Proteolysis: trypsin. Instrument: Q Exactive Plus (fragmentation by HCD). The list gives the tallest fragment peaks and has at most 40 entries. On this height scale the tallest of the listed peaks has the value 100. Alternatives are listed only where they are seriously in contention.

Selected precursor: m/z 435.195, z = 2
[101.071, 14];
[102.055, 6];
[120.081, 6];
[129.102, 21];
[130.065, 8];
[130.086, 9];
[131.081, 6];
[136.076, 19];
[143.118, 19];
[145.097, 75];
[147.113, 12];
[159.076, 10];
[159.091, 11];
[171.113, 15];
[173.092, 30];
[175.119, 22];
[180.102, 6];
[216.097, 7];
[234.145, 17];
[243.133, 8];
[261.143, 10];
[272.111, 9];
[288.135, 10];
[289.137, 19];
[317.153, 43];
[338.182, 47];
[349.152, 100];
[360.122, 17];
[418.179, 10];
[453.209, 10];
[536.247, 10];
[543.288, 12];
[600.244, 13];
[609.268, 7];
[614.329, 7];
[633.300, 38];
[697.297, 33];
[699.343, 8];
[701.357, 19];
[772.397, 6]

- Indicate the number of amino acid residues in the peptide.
  7 residues in total.

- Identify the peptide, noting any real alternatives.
  TAPM[Oxidation]DYR - firm, 99%

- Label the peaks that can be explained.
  [(136.076, "imm(Y)"), (145.097, "a2"), (173.092, "b2"), (175.119, "y1"), (317.153, "y5-CH4SO++"), (338.182, "y2"), (349.152, "y5++"), (360.122, "internal-PM[Oxidation]D"), (453.209, "y3"), (536.247, "y4-CH4SO"), (600.244, "y4"), (633.300, "y5-CH4SO"), (697.297, "y5")]

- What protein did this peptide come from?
  Uncharacterized protein (AXG93_4316s1260, A0A176VRU7), residues 136 to 142; the same sequence is also encoded elsewhere (other genes: 1).